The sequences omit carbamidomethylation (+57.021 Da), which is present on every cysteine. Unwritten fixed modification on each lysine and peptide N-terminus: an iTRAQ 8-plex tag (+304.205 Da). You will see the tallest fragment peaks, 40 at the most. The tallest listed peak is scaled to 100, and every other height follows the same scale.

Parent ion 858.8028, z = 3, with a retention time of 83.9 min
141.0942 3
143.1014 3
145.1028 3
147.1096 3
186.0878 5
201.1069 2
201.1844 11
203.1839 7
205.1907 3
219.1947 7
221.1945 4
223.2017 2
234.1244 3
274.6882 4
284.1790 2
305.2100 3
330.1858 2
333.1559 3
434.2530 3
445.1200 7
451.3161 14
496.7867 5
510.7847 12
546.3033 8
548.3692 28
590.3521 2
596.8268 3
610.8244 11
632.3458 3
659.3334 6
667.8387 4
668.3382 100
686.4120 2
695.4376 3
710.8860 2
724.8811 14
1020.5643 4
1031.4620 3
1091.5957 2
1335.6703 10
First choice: ERITSEAEDLVANFFPK (confidence 99%)
Chemical formula: C102[13C]14H184N28[15N]2O35
Precursor error: -3.3 ppm
Cleavages seen: 10 of 16
Order not shown by the fragments: I3-E6, V11-F14
Peak annotations: 668.3382 [b9^2]; 548.3692 [y2]; 724.8811 [b10^2]; 451.3161 [y1]; 510.7847 [b6^2]; 610.8244 [b8^2]; 1335.6703 [b9]; 546.3033 [b7^2]; 659.3334 [b9-18^2]; 186.0878 [internal-AN]; 274.6882 [y2^2]; 1020.5643 [b6]; 695.4376 [y3]; 434.2530 [b1]; 305.2100 [tag ion]; 333.1559 [internal-ANF]; 590.3521 [b2]; 1091.5957 [b7]; 686.4120 [b3-17]

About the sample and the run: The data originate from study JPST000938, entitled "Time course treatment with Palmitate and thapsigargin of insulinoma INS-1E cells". Organism of origin: Rattus rattus. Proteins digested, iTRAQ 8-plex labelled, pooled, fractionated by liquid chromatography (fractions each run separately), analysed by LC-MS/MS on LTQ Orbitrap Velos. For digestion, trypsin was used. Which instrument and fragmentation? LTQ Orbitrap Velos and HCD.